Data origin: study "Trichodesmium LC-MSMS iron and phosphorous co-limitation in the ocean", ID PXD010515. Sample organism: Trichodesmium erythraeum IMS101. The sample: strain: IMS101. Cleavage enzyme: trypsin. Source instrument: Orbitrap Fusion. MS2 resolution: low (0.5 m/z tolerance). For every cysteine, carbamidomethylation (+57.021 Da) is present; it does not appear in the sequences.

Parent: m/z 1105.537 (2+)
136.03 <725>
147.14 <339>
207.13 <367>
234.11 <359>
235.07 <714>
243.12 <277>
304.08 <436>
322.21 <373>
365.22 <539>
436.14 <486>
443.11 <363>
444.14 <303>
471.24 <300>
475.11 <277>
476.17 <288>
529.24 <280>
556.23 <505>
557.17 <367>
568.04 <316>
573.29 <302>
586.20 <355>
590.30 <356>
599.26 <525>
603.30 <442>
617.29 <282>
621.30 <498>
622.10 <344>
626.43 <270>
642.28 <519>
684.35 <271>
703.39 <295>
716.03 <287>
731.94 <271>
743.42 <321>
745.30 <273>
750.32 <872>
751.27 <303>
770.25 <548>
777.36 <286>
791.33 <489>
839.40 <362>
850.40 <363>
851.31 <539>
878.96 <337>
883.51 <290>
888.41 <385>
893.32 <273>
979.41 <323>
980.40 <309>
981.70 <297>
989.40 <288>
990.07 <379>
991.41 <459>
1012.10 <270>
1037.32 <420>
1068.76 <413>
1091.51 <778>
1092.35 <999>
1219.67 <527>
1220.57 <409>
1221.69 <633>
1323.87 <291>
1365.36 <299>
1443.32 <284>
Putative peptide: YASNPTDELKIEVEQQMSK
Assignment confidence: 0.99
Not ruled out: n/a
Modifications: none; Formula: C94H152N24O35S; Theoretical neutral mass: 2209.0573 Da; Explained intensity: 34%; Bonds covered: 11 of 18; Organism: Trichodesmium erythraeum; Precursor neutral mass: 2209.059 Da
Peak identities: 147.14 = y(1), 207.13 = a(2), 234.11 = y(2), 235.07 = b(2), 304.08 = b(3)-H2O, 322.21 = b(3), 365.22 = y(3), 436.14 = b(4), 476.17 = y(4)-NH3, 617.29 = b(6)-NH3, 621.30 = y(5), 750.32 = y(6), 751.27 = y(6) 13C, 839.40 = y(14)++, 888.41 = y(15)++, 991.41 = b(9), 1091.51 = y(9), 1219.67 = y(10), 1220.57 = y(10) 13C